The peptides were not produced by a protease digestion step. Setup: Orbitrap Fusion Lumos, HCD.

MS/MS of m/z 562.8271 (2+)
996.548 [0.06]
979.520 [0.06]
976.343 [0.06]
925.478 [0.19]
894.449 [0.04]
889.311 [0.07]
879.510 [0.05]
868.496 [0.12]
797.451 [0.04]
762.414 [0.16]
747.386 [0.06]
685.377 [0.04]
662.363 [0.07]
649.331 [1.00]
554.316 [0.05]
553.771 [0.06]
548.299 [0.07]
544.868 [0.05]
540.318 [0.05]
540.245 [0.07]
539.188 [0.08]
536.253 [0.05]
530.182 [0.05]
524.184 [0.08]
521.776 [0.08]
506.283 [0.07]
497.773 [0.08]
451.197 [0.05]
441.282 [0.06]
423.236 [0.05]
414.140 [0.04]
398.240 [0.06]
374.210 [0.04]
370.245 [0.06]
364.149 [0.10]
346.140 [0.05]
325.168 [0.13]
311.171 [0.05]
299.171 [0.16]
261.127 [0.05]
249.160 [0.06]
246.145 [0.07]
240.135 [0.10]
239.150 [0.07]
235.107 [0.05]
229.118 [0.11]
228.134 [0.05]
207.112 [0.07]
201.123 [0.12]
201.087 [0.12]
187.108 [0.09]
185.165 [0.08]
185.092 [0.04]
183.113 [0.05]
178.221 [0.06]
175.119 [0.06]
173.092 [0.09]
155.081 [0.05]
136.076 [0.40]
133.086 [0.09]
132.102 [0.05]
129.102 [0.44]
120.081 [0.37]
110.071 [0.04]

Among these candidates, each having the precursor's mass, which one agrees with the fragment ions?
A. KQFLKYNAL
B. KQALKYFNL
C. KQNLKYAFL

KQALKYFNL, option B.

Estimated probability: 0.99
Fragment ions: 120.081 is Imm-F, 132.102 is y1, 136.076 is Imm-Y, 228.134 is y2-H2O, 229.118 is y2-NH3, 239.150 is b2-H2O, 240.135 is b2-NH3, 246.145 is y2, 311.171 is b3-NH3, 441.282 is b4, 554.316 is p-NH3^2+, 797.451 is y6, 868.496 is y7, 879.510 is b7, 979.520 is y8-NH3, 996.548 is y8
Further peaks fit a co-eluting peptide: EAYLPETFR [z=2] - 175.119 is y1, 201.087 is b2, 364.149 is b3, 423.236 is y3, 649.331 is y5, 762.414 is y6, 925.478 is y7